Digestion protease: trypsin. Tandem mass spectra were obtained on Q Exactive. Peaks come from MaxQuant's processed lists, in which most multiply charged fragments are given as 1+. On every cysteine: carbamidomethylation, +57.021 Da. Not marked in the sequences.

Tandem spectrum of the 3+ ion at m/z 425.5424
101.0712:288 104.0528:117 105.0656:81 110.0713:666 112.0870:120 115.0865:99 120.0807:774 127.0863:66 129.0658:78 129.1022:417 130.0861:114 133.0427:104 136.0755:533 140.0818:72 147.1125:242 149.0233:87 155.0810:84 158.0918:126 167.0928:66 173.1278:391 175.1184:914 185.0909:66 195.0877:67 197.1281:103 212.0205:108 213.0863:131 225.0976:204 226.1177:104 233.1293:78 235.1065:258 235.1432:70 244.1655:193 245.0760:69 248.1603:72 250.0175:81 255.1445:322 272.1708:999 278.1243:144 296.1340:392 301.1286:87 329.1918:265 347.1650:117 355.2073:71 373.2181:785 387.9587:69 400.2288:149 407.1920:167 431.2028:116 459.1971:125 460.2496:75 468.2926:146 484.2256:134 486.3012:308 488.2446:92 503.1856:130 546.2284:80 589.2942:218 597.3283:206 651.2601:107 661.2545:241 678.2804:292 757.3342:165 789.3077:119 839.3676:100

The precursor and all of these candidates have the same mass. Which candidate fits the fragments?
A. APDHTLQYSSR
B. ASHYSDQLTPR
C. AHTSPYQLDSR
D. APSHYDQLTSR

It is B, ASHYSDQLTPR.

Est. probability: 0.99
Matched peaks:
272.17,y2
175.12,y1
373.22,y3
110.07,H immonium
136.08,Y immonium
296.13,b3
255.14,y2-17
486.30,y4
101.07,Q immonium
661.25,b6
597.33,y5-17
225.10,SH internal
468.29,y4-18
278.12,b3-18
503.19,HYSD internal
158.09,y1-17
459.20,b4
112.09,R-17 immonium
789.31,b7
431.20,a4
301.13,HY internal
546.23,b5
355.21,y3-18
235.14,y4-17^2+